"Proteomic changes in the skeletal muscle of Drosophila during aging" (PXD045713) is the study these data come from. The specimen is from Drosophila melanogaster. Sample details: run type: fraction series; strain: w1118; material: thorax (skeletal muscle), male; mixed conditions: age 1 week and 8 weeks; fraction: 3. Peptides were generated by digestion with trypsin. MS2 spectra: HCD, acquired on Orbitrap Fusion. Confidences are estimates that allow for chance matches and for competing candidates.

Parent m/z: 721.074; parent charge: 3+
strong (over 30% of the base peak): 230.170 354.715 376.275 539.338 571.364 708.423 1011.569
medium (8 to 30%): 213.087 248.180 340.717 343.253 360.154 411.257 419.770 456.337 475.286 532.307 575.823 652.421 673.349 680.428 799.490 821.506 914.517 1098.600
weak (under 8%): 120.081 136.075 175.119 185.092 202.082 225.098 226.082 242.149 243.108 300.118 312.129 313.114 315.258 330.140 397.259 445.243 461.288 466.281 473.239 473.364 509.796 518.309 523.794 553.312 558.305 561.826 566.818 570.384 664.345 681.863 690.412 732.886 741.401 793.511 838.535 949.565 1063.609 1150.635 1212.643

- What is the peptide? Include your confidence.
  (+229.16)-LLDHLQNSPDFLYK(+229.16) - high, 99%

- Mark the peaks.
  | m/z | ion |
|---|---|
| 376.28 | y1 |
| 539.34 | y2 |
| 652.42 | y3 |
| 799.49 | y4 |
| 914.52 | y5 |
| 1011.57 | y6 |
| 1098.60 | y7 |
| 1212.64 | y8 |
| 343.25 | b1 |
| 456.34 | b2 |
| 571.36 | b3 |
| 708.42 | b4 |
| 354.72 | b4²⁺ |
| 821.51 | b5 |
| 411.26 | b5²⁺ |
| 949.57 | b6 |
| 475.29 | b6²⁺ |
| 1063.61 | b7 |
| 532.31 | b7²⁺ |
| 1150.64 | b8 |
| 575.82 | b8²⁺ |
| 681.86 | b10²⁺ |
| 690.41 | b4-H2O |
| 466.28 | b6-H2O²⁺ |
| 523.79 | b7-NH3²⁺ |
| 566.82 | b8-H2O²⁺ |
| 673.35 | b10-NH3²⁺ |
| 315.26 | a1 |
| 680.43 | a4 |
| 793.51 | a5 |
| 185.09 | int. SP |
| 202.08 | int. NS |
| 213.09 | int. PD |
| 242.15 | int. LQ |
| 243.11 | int. QN |
| 300.12 | int. SPD |
| 312.13 | int. QNS-H2O |
| 330.14 | int. QNS |
| 360.15 | int. PDF |
| 473.24 | int. PDFL |
| 120.08 | immonium F |
| 136.08 | immonium Y |
| 230.17 | cleaved tag |